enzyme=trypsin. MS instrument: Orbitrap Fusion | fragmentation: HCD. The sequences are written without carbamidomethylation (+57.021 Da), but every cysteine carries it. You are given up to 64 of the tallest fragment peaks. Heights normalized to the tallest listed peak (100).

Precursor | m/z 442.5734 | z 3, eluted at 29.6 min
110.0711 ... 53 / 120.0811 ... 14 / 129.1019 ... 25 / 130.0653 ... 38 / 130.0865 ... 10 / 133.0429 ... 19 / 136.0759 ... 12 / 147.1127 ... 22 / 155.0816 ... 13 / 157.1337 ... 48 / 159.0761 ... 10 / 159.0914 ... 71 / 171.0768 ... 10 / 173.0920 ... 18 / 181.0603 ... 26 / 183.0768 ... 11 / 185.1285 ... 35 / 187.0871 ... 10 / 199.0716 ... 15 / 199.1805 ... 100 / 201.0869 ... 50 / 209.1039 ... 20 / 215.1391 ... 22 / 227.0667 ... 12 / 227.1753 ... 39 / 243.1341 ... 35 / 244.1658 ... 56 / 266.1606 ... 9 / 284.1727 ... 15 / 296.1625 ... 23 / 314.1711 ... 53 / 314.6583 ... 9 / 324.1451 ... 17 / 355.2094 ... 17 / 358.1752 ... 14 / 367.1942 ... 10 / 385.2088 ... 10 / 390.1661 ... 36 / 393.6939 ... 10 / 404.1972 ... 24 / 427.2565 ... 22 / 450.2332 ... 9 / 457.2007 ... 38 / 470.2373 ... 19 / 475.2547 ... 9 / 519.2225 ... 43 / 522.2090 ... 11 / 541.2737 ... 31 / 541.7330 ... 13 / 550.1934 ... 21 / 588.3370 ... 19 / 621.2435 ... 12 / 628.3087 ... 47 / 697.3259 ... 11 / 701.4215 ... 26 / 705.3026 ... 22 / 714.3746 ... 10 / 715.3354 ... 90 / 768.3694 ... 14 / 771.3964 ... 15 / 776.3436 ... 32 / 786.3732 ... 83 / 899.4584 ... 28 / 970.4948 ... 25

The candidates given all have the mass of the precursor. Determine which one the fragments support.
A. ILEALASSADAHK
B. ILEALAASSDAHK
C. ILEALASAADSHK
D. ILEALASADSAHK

Pick A, ILEALASSADAHK.

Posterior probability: 99%
Interpreted peaks: 199.18 (a2), 715.34 (y7), 786.37 (y8), 110.07 (Imm-H), 314.17 (internal-LEA), 628.31 (y6), 227.18 (b2), 541.27 (y5), 899.46 (y9), 129.10 (y1-H2O), 970.49 (y10), 296.16 (internal-LEA-H2O), 427.26 (b4), 147.11 (y1), 470.24 (y4), 355.21 (y3), 284.17 (y2), 768.37 (y8-H2O), 358.18 (y7 2+), 697.33 (y7-H2O), 385.21 (internal-EALA), 130.09 (y1-NH3), 393.69 (y8 2+), 450.23 (y9 2+), 314.66 (y6 2+), 266.16 (y2-H2O)